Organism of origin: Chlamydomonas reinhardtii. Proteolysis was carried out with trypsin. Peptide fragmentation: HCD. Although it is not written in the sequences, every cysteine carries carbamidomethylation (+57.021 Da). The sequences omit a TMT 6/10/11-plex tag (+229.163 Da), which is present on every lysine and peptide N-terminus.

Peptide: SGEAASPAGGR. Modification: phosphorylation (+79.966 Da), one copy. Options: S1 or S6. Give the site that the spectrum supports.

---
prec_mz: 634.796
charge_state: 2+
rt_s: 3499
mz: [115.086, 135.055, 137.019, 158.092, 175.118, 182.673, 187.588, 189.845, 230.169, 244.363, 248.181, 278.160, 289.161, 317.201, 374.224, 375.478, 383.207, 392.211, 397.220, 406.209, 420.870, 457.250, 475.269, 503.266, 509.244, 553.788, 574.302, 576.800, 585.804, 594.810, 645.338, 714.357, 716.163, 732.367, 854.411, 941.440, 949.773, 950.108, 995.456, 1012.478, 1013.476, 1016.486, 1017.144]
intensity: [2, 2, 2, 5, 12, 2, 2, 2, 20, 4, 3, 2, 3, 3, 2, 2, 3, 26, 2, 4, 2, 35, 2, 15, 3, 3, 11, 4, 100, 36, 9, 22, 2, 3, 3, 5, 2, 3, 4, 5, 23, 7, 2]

S6 is the modified position, so the peptide reads SGEAAS[+79.9663]PAGGR. Supporting ion data: b3 at 503.266, b4 at 574.302 and b5 at 645.338. Fit: S6, not S1.

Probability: 0.99
Marked peaks:
  585.804 p-H3PO4++
  457.250 y5
  714.357 b6-H3PO4
  230.169 intact tag
  503.266 b3
  175.118 y1
  574.302 b4
  645.338 b5
  158.092 y1-NH3
  289.161 y3
  854.411 y10-H3PO4
  317.201 b1
  374.224 b2
  475.269 a3